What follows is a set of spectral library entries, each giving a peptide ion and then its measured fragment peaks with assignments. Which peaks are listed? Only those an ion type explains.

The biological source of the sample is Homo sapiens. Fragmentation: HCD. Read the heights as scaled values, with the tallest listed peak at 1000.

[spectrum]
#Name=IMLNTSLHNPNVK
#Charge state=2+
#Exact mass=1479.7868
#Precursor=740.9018
110.072 | 77 "imm. H"
129.102 | 801 "y1-H2O"
130.086 | 116 "y1-NH3"
147.113 | 159 "y1"
212.102 | 89 "internal NP"
217.137 | 1000 "a2"
228.134 | 102 "internal LN"
245.132 | 711 "b2"
252.109 | 89 "internal HN"
311.173 | 109 "internal PNV"
329.182 | 81 "internal LNT"
358.213 | 103 "b3"
457.274 | 603 "y4"
562.286 | 293 "y10 2+"
571.320 | 404 "y5"
618.836 | 710 "y11 2+"
684.363 | 300 "y12 2+"
708.377 | 541 "y6"
732.388 | 161 "p-NH3 2+"
821.466 | 138 "y7"
908.493 | 380 "y8"
1009.543 | 493 "y9"
1024.512 | 141 "b9"
1123.579 | 420 "y10"
1219.638 | 116 "y11-NH3"
1236.667 | 365 "y11"
Probability: 0.99

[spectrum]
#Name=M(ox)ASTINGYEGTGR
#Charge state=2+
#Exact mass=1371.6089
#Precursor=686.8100
104.053 | 344 "imm. M"
136.076 | 108 "imm. Y"
155.082 | 245 "b2-CH4SO"
158.093 | 64 "y1-NH3"
161.092 | 81 "internal ST-CO"
171.077 | 116 "internal ST-H2O"
175.119 | 155 "y1"
187.144 | 130 "internal TI-CO"
189.087 | 114 "internal ST"
191.085 | 629 "a2"
215.140 | 61 "internal TI"
219.080 | 815 "b2"
232.140 | 138 "y2"
242.113 | 194 "b3-CH4SO"
288.102 | 62 "b3-H2O"
306.112 | 110 "b3"
333.189 | 60 "y3"
389.149 | 190 "b4-H2O"
390.209 | 454 "y4"
501.242 | 54 "y5-H2O"
502.233 | 51 "b5-H2O"
519.252 | 302 "y5"
682.315 | 129 "y6"
739.337 | 529 "y7"
836.353 | 176 "b8-H2O"
853.381 | 1000 "y8"
966.465 | 356 "y9"
1049.502 | 53 "y10-H2O"
1067.512 | 461 "y10"
1137.523 | 49 "y11-NH3"
1154.545 | 581 "y11"
1225.582 | 92 "y12"
Probability: 0.99